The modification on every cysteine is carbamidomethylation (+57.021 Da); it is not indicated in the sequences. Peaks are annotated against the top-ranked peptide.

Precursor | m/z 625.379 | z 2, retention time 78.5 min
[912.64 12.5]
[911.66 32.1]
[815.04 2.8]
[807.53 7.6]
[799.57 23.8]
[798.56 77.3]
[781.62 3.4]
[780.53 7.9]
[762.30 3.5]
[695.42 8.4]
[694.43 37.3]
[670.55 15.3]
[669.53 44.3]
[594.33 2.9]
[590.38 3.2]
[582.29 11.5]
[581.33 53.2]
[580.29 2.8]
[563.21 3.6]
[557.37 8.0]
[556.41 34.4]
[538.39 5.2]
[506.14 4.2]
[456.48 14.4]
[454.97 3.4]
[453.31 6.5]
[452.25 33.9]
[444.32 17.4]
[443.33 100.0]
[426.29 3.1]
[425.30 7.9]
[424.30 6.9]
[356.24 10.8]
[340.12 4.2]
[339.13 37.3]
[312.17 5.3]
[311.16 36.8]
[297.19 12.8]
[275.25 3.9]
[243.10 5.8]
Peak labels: 275.25 = y2+; 443.33 = y4+; 556.41 = y5+; 669.53 = y6+; 798.56 = y7+; 911.66 = y8+; 456.48 = y8++; 339.13 = b4+; 452.25 = b5+; 581.33 = b6+; 694.43 = b7+; 807.53 = b8+; 425.30 = y4-H2O+; 538.39 = y5-H2O+; 780.53 = y7-H2O+; 311.16 = a4+; 424.30 = a5+; 444.32 = y4+ M+1; 453.31 = b5+ M+1; 557.37 = y5+ M+1; 582.29 = b6+ M+1; 670.55 = y6+ M+1; 695.42 = b7+ M+1; 781.62 = y7-H2O+ M+1; 799.57 = y7+ M+1; 912.64 = y8+ M+1
Match: (pyro)-QGAVLELIPAKK
Assignment confidence: 99%
Chemical formula: C58H100N14O16; Intensity explained: 90%; Bonds covered: 6 of 11; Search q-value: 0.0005; Protein match: Large ribosomal subunit protein uL24 (rplX, Q601K3); Precursor neutral mass: 1248.743 Da; Order taken from the database: Q1-V4, P9-A10

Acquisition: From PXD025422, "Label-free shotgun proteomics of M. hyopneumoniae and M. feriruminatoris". The study covers Mesomycoplasma hyopneumoniae 232 and Mycoplasma feriruminatoris. Conditions of this sample: strain: 232; material: cells; medium: Hayflick medium without glucose with 0.5% sodium pyruvate; time: 48 h growth. The sample was digested using trypsin. Instrument and fragmentation method: LTQ Orbitrap Velos, CID. The fragment scans are low resolution (about ±0.5 m/z).